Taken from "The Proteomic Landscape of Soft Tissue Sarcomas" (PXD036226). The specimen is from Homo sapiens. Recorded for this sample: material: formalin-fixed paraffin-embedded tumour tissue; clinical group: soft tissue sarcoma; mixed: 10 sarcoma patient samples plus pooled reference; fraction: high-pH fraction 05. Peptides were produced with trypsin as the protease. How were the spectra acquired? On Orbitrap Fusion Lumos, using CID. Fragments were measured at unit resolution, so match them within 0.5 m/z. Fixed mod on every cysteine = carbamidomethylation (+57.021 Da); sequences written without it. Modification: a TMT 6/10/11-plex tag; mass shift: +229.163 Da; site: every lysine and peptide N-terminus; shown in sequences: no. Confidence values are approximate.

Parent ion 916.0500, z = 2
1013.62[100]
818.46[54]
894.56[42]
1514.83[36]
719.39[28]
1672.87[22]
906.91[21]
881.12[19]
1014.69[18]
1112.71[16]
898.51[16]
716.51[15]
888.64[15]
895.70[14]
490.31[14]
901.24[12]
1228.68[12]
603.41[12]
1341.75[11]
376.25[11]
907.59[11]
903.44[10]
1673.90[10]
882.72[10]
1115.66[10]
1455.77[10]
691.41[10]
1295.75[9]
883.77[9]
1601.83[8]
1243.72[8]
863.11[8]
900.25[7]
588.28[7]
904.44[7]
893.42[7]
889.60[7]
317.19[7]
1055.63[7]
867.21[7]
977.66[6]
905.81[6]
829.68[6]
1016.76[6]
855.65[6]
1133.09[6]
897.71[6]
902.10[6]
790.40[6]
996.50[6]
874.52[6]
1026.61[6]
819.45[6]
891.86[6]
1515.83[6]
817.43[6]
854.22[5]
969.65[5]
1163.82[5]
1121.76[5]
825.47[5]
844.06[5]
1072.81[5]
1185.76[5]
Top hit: SPSSMVPSILINK (confident)
Modifications: only the fixed ones
Backbone bonds with an ion: 9 of 12
From protein: Glutathione hydrolase 5 proenzyme (GGT5, P36269)
Organism: Homo sapiens
Order not shown by the fragments: P2-S4, P7-S8
Identified fragments:
317.19 → b1
376.25 → y1
490.31 → y2
588.28 → b4
603.41 → y3
691.41 → a5
716.51 → y4
719.39 → b5
790.40 → a6
818.46 → b6
819.45 → b6 iso1
829.68 → y5
906.91 → p-H2O++
1013.62 → y7
1014.69 → y7 iso1
1112.71 → y8
1115.66 → b9
1228.68 → b10
1243.72 → y9
1341.75 → b11
1455.77 → b12
1514.83 → y12
1515.83 → y12 iso1